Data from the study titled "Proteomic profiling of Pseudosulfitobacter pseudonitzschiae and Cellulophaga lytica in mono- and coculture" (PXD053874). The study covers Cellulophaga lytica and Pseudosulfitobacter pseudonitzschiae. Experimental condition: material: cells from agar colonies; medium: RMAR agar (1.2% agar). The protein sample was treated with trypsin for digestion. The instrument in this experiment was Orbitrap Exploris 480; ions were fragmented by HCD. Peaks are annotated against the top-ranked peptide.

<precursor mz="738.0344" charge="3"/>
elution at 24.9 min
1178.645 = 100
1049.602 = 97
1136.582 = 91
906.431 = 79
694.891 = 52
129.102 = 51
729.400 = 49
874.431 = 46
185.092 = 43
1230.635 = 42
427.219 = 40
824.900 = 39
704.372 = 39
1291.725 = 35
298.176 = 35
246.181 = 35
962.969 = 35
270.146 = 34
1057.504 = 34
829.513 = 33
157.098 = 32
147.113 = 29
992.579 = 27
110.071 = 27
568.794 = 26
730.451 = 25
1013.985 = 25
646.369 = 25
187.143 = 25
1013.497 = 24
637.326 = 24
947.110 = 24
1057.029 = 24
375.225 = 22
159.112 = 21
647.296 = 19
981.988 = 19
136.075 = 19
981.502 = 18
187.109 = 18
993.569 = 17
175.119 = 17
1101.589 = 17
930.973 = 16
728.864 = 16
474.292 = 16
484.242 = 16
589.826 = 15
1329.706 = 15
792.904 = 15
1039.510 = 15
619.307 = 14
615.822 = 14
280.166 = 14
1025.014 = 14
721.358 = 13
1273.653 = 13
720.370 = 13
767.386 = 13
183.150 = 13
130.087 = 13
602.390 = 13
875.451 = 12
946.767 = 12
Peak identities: 175.119 is y1 +R | 1136.582 is y10 | 568.794 is y10^2+ | 1273.653 is y11 +H | 637.326 is y11^2+ | 767.386 is y13^2+ +M(ox)I | 824.900 is y14^2+ +D | 906.431 is y15^2+ +Y | 962.969 is y16^2+ +L | 1013.497 is y17^2+ +T | 187.109 is b2 +VS | 792.904 is y14-CH4SO^2+ | 874.431 is y15-CH4SO^2+ | 930.973 is y16-CH4SO^2+ | 981.502 is y17-CH4SO^2+ | 270.146 is b3-H2O | 875.451 is b8-CH4SO | 159.112 is a2 | 110.071 is H immonium | 136.075 is Y immonium
Proposed peptide: VSTLYDM(ox)IHPNADNHLTVR
Conf.: secure, 99%
Next best: -
Mods: oxidation on M7
Molecular formula: C95H150N28O31S
Mass error: +3.2 ppm
Explained intensity: 32%
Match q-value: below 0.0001
Protein match: Peroxidase (Celly_1157, F0RFN7)
Neutral mass: 2211.081 Da